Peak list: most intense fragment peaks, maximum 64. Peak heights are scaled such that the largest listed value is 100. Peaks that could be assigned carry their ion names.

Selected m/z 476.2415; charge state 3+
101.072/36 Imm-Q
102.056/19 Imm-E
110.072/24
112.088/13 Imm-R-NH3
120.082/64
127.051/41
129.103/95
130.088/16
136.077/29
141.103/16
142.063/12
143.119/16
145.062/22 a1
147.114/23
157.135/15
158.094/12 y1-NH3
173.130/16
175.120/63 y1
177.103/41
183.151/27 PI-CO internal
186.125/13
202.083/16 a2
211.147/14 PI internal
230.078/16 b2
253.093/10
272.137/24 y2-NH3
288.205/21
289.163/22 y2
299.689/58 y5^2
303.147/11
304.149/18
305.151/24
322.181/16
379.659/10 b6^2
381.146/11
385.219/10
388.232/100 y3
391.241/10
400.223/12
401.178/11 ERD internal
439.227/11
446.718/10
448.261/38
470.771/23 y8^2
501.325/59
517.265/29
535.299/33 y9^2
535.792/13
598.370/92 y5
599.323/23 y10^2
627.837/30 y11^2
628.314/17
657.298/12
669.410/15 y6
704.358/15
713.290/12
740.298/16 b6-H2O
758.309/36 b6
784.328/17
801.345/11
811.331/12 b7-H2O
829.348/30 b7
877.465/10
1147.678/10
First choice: [+57.0215]-DGQERDAPIVNR
Reliability: 0.85
Other contenders: other - 0.15
Calculated mass: 1425.6961 Da; Precursor error: +4.6 ppm; Intensity explained: 48%; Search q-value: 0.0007; Source protein: Fibronectin (Fn1, P11276); Residues: 1157-1168; Species: Mus musculus

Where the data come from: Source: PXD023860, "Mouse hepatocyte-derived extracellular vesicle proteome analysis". The specimen is from Mus musculus. Sample conditions: strain: AML12; material: extracellular vesicles from hepatocyte conditioned medium; genotype: wild type; medium: serum-free medium; time: 48 h conditioning; extract: ultracentrifugation EV pellet. Cleavage enzyme: trypsin. The mass spectrometer used for acquisition was Q Exactive.